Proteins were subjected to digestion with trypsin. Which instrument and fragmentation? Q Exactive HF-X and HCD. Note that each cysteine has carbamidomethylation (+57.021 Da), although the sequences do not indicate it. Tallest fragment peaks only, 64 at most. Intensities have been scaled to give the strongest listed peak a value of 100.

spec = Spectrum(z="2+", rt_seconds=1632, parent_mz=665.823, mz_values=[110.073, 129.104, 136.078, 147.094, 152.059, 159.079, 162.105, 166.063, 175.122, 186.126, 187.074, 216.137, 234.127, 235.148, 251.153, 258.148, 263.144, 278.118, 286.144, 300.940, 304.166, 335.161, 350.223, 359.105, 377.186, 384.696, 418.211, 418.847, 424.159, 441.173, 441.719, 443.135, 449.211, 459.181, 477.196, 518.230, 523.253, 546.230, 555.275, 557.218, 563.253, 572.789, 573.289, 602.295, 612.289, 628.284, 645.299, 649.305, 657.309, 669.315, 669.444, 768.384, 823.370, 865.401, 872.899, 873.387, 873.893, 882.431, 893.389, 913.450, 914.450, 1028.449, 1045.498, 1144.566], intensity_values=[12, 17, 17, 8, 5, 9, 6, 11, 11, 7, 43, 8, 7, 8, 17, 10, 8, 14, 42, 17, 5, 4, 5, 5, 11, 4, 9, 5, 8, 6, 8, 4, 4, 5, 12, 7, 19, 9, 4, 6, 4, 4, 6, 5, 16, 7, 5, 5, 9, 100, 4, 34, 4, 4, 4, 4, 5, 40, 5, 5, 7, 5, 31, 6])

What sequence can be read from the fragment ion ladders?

The precursor's neutral mass is 1329.631 Da, given m/z 665.823 and charge 2+.

Reading from the C-terminal end, the y series starts at water plus a proton (19.018):
y1 175.122: +156.104 = R
y2 304.166: +129.044 = E
y3 418.211: +114.045 = N
y4 555.275: +137.064 = H
y5 612.289: +57.014 = G
y6 669.315: +57.026 = G
y7 768.384: +99.069 = V
y8 882.431: +114.047 = N
y9 1045.498: +163.067 = Y
y10 1144.566: +99.068 = V
Delta (MH+ - last y): 186.07 = possibly W, or A + D, or E + G (order not shown)

With a proton (1.007) as the starting point, the b ladder from the N-terminus reads:
b? 187.074: +186.067 = possibly W, or A + D, or E + G (order not shown)
b? 286.144: +99.070 = V
b? 449.211: +163.067 = Y
b? 563.253: +114.042 = N

These singly charged ions give only part of the sequence: (186.067 Da)VYNVGGHNER.

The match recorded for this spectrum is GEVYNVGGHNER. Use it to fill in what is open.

186.067 Da is GE, whose residues add up to 186.064.
Peptide mass: 1329.606 Da (calculated).

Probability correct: 0.99
Peak assignments: immonium H 110.073, immonium Y 136.078, a2 159.079, y1 175.122, b2 187.074, int VY-CO 235.148, a3 258.148, int VY 263.144, int YN 278.118, b3 286.144, y2 304.166, y6++ 335.161, int VYN 377.186, y7++ 384.696, y3 418.211, y8++ 441.719, b4 449.211, y9++ 523.253, b5-NH3 546.230, y4 555.275, b5 563.253, y10++ 572.789, y5 612.289, b6-NH3 645.299, precursor-NH3++ 657.309, y6 669.315, y7 768.384, y8-NH3 865.401, y8 882.431, y9 1045.498, y10 1144.566